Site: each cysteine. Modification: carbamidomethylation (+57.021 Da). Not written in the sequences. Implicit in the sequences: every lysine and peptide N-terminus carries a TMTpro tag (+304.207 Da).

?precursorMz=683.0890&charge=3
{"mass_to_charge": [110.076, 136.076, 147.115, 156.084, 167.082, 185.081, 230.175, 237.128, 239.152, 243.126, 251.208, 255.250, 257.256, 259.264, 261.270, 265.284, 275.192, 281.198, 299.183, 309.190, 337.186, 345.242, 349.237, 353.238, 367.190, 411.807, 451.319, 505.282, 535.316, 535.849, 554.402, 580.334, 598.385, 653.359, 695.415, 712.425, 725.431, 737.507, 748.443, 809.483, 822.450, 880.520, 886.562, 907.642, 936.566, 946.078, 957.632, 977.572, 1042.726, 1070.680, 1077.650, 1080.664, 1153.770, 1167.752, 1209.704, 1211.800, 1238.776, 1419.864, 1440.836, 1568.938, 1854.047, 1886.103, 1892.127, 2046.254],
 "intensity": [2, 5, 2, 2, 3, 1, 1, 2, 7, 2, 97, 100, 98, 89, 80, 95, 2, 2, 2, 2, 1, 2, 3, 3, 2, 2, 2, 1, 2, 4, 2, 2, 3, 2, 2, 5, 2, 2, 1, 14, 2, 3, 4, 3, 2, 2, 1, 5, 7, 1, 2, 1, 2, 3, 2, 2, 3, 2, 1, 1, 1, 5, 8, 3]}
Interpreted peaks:
451.319,y1
598.385,y2
712.425,y3
809.483,y4
880.520,y5
977.572,y6
737.507,b1
1070.680,b4
535.849,b4^2
1167.752,b5
1238.776,b6
725.431,b8^2
695.415,y3-NH3
136.076,Imm-Y
First choice: KIGYPAPNFK - 90%
Modifications: only the fixed ones; Monoisotopic mass: 2046.2448 Da; Error: +0.2 ppm; Matched intensity: 7%; Neutral mass: 2046.245 Da

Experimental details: Organism(s): Cricetulus griseus. Recorded for this sample: run type: fraction series; strain: CHO-K1 GS; material: cells; extract: tryptic peptides, high pH reversed-phase fraction; fraction: fraction 4. Digestion: trypsin. Spectra from timsTOF Pro.